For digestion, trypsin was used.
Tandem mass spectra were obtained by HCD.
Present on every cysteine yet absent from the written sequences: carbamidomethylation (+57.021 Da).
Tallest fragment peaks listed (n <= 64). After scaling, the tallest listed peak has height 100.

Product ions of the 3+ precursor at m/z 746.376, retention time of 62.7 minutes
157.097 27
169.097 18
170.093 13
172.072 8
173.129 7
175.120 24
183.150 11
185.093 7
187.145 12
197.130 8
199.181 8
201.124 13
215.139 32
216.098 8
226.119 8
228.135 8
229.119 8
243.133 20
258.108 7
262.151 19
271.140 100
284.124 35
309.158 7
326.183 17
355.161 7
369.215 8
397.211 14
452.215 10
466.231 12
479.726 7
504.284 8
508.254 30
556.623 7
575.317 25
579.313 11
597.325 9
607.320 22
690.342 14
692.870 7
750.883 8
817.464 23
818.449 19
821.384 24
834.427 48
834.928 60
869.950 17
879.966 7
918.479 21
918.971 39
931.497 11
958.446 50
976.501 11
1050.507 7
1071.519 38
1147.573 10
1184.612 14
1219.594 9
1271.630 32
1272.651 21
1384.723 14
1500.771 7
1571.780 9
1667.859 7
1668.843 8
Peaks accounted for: {"b2": 157.097, "int PA": 169.097, "int IS-CO": 173.129, "y1": 175.120, "int IS": 201.124, "int IE-CO": 215.139, "int DI": 229.119, "int IE": 243.133, "y2": 262.151, "b3": 271.140, "int PAD": 284.124, "int APAD": 355.161, "int PADI": 397.211, "int PAPAD": 452.215, "y8++": 479.726, "y4": 504.284, "y5": 575.317, "int PADISL": 597.325, "y6": 690.342, "y12++": 692.870, "y7": 821.384, "y15++": 834.427, "y15++ isotope": 834.928, "y16++": 869.950, "y17++": 918.479, "y8": 958.446, "y9": 1071.519, "y10": 1184.612, "y11": 1271.630, "y12": 1384.723, "y15": 1667.859}
Candidates:
1) GVNMPAPADISLIHMDAIESR	secure
Mods: none; Formula: C95H157N27O31S2; Intensity explained: 64%; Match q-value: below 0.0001; Residues whose order the peaks leave open: G1-V2, P7-D9, I18-E19